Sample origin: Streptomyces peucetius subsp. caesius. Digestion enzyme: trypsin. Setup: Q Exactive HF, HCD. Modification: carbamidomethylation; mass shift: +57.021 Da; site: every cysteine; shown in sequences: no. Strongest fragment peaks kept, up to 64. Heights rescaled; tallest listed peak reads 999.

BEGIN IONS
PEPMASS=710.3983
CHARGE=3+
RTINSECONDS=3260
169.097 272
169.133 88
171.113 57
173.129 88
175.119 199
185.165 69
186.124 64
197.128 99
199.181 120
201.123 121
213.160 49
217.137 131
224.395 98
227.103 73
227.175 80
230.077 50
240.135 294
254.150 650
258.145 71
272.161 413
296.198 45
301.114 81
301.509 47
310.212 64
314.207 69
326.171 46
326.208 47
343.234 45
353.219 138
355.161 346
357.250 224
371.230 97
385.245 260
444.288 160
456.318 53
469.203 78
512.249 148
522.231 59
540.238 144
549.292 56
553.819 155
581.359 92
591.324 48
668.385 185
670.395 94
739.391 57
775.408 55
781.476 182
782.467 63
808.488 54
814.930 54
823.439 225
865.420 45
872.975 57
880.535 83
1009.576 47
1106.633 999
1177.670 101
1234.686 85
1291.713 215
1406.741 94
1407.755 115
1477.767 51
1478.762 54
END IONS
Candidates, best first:
- ASLIVPAADGGAPEVLSHGLVR: 0.99
Elemental formula: C94H157N27O29
Calculated monoisotopic mass: 2128.1641 Da
Precursor mass error: +4.2 ppm
Bonds covered: 16 of 21
Order taken from the database: A1-L3, S17-H18, G19-V21
Assigned peaks: int PA 169.097, int VP-28 169.133, int GL 171.113, int SL-28 173.129, y1 175.119, int IV-28 185.165, int VP 197.128, int LI-28 199.181, int SL 201.123, int IV 213.160, int PE 227.103, int LI 227.175, int DGG 230.077, int PAA 240.135, b3-18 254.150, b3 272.161, int SLI-18 296.198, int ADGG 301.114, int IVP 310.212, int SLI 314.207, int PEV 326.171, int PAAD 355.161, a4 357.250, b4 385.245, y4 444.288, int PAADGG 469.203, y10^2 553.819, b6 581.359, y6 668.385, y15^2 739.391, y7 781.476, y17-17^2 814.930, y17^2 823.439, y18^2 872.975, y8 880.535, y9 1009.576, y10 1106.633, y11 1177.670, y12 1234.686, y13 1291.713, y14 1406.741, y14+i 1407.755, y15 1477.767, y15+i 1478.762